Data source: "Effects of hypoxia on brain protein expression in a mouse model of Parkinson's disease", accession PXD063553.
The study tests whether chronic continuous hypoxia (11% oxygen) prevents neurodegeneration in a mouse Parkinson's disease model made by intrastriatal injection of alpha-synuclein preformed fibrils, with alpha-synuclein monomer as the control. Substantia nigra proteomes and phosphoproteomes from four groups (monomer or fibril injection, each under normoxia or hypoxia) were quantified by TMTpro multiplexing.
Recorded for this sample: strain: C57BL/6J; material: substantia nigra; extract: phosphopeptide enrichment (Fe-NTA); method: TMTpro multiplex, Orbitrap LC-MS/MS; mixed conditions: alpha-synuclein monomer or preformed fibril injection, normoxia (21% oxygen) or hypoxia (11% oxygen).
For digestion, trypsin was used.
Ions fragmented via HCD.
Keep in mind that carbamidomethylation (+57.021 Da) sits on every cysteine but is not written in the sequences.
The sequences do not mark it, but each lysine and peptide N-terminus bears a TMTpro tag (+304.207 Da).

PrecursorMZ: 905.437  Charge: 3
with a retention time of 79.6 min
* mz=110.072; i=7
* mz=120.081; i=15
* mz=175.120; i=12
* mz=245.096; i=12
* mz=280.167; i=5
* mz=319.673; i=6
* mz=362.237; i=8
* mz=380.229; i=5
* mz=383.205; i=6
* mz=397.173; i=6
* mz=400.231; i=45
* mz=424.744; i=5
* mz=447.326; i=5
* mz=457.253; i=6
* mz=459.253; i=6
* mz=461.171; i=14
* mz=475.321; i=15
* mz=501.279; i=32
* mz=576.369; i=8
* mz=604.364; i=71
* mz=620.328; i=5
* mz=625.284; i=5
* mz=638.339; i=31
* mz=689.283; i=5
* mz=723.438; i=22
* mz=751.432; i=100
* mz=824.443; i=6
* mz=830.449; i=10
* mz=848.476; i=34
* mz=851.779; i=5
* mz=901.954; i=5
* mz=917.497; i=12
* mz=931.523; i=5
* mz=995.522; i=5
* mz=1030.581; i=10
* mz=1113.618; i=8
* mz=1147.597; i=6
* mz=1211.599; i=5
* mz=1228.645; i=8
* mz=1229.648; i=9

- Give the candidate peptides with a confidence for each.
    GLEFPM[Oxidation]TDLDM[Oxidation]LS[Phospho]PIHTPQR (99%)

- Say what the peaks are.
  751.432: b4+; 604.364: b3+; 400.231: y3+; 501.279: y4+; 638.339: y5+; 723.438: a4+; 120.081: Imm-F; 475.321: b2+; 461.171: internal PM[Oxidation]TD; 245.096: internal PM[Oxidation]; 917.497: y8-H3PO4+; 175.120: y1+; 1030.581: y9-H3PO4+; 362.237: b1+; 576.369: a3+; 110.072: Imm-H; 383.205: y3-NH3+; 1147.597: b8-CH4SO+; 319.673: y5++; 459.253: y8-H3PO4++; 424.744: y7++; 1211.599: b8+; 689.283: internal PM[Oxidation]TDLD; 447.326: a2+; 995.522: b6+; 931.523: b6-CH4SO+; 620.328: y5-H2O+

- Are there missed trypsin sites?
  It has none.

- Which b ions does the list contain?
  b1, b2, b3, b4, b6 and b8.

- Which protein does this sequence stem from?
  Target of Myb1 membrane trafficking protein (Tom1, O88746), residues 148 to 167.